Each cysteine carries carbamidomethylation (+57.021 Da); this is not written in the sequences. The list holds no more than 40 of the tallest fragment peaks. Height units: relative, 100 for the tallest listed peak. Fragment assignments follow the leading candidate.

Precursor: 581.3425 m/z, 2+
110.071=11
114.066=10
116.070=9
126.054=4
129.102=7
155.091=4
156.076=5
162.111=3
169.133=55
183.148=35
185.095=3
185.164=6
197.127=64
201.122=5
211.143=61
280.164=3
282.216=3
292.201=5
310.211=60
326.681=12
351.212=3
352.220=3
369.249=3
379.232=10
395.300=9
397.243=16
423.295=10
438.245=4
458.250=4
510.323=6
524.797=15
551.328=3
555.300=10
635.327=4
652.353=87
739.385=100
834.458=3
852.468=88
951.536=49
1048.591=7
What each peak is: 116.07 = y1, 169.13 = PV-28 internal, 183.15 = a2, 197.13 = PV internal, 201.12 = LS internal, 211.14 = b2, 282.22 = a3, 292.20 = b3-18, 310.21 = b3, 326.68 = y5(2+), 351.21 = PPR internal, 395.30 = a4, 397.24 = PVLS internal, 423.30 = b4, 438.25 = SPPR internal, 458.25 = y3, 510.32 = b5, 524.80 = y9(2+), 555.30 = y4, 635.33 = y5-17, 652.35 = y5, 739.39 = y6, 834.46 = y7-18, 852.47 = y7, 951.54 = y8, 1048.59 = y9
Possible peptides: {"LPVLSPPRWP": "99%"}
Molecular formula: C57H88N14O12
Monoisotopic mass: 1160.6706 Da
Neutral mass: 1160.670 Da
Order taken from the database: R8-W9

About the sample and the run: Sample from Homo sapiens. Frag. method: HCD.